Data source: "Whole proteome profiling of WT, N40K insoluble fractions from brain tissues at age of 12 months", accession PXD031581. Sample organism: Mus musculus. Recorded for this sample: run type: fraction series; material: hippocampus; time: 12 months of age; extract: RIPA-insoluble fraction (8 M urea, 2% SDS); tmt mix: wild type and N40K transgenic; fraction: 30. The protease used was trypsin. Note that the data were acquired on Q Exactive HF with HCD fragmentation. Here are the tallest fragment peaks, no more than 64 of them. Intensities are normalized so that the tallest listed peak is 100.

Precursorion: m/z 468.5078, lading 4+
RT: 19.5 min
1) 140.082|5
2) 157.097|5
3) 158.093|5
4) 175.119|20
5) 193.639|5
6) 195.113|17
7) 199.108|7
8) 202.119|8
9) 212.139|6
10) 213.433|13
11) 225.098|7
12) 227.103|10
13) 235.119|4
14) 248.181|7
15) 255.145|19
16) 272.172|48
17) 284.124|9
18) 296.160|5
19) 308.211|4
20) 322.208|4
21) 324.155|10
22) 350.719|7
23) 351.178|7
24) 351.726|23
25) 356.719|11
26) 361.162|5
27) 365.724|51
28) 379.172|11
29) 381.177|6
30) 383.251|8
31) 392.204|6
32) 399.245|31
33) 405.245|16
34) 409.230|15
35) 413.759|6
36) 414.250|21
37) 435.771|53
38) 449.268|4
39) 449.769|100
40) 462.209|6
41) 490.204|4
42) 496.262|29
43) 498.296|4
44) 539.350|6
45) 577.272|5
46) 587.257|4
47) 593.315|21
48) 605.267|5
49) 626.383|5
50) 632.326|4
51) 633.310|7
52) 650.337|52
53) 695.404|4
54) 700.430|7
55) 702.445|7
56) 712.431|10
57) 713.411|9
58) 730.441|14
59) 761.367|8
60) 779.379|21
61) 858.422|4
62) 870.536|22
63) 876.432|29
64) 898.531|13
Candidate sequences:
- [TMT6plex]-RVASSPAPPEGPSHPR [confident]
PTMs: a TMT 6/10/11-plex tag on the N-terminus; Chemical formula: C78[13C]4H132N25[15N]O24; Mass error: +0.5 ppm; Share of listed intensity explained: 75%; Taxon: Mus musculus; Neutral mass: 1870.002 Da; Order not shown by the fragments: V2-S4
Peak assignments: 449.769 [b7++], 650.337 [y6], 365.724 [b5++], 272.172 [y2], 876.432 [y8], 496.262 [y4], 870.536 [a7], 593.315 [y5], 779.379 [y7], 414.250 [b6++], 175.119 [y1], 255.145 [y2-NH3], 195.113 [int. PP], 405.245 [b6-H2O++], 409.230 [y3], 730.441 [b5], 898.531 [b7], 379.172 [int. GPSH], 356.719 [b5-H2O++], 324.155 [int. PPE], 227.103 [int. PE], 712.431 [b5-H2O], 713.411 [b5-NH3], 284.124 [int. PEG], 761.367 [y7-H2O], 199.108 [int. PE-CO], 225.098 [int. SH], 633.310 [y6-NH3], 702.445 [a5], 381.177 [int. PPEG], 392.204 [y3-NH3], 539.350 [b3-NH3], 605.267 [int. PEGPSH], 626.383 [b4-NH3], 193.639 [b1++], 158.093 [y1-NH3], 322.208 [b4++], 858.422 [y8-H2O], 235.119 [int. HP], 498.296 [b8++], 632.326 [y6-H2O]